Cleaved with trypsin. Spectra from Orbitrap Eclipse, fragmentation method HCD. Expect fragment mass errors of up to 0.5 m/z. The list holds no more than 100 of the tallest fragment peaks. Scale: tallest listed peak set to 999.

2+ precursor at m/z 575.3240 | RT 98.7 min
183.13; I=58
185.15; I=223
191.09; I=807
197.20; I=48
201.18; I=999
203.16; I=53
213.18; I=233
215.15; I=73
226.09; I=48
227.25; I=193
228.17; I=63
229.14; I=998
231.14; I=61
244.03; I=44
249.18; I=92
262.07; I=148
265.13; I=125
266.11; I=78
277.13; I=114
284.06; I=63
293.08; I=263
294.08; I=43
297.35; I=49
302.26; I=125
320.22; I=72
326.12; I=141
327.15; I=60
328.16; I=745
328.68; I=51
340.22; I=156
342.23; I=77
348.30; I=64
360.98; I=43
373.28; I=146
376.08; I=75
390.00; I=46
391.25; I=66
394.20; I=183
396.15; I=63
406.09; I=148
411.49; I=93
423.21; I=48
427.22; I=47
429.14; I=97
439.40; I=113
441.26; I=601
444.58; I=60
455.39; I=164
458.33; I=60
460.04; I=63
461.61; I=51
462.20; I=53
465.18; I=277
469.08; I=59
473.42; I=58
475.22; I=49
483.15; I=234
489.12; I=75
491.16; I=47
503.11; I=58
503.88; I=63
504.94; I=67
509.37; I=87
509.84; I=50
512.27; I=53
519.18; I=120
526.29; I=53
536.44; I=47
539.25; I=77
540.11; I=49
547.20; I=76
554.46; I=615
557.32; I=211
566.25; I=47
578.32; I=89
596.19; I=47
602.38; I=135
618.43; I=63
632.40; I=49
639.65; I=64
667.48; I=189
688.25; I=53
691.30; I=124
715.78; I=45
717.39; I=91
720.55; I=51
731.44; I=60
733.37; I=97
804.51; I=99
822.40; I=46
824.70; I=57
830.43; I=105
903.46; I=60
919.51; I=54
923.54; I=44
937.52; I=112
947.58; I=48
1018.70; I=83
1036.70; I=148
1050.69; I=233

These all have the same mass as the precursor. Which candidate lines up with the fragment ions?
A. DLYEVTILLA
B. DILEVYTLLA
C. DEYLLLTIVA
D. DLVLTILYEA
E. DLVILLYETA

Select E (DLVILLYETA). Compare the matched b and y ions: 4 for A, 5 for B, 1 for C, 4 for D and 11 for E.

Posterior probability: 99%
Assigned peaks:
- 191.09: y_2
- 201.18: a_2
- 229.14: b_2
- 320.22: y_3
- 328.16: b_3
- 423.21: b_4-H2O
- 441.26: b_4
- 465.18: y_4-H2O
- 483.15: y_4
- 554.46: b_5
- 596.19: y_5
- 667.48: b_6
- 822.40: y_7
- 830.43: b_7
- 903.46: y_8-H2O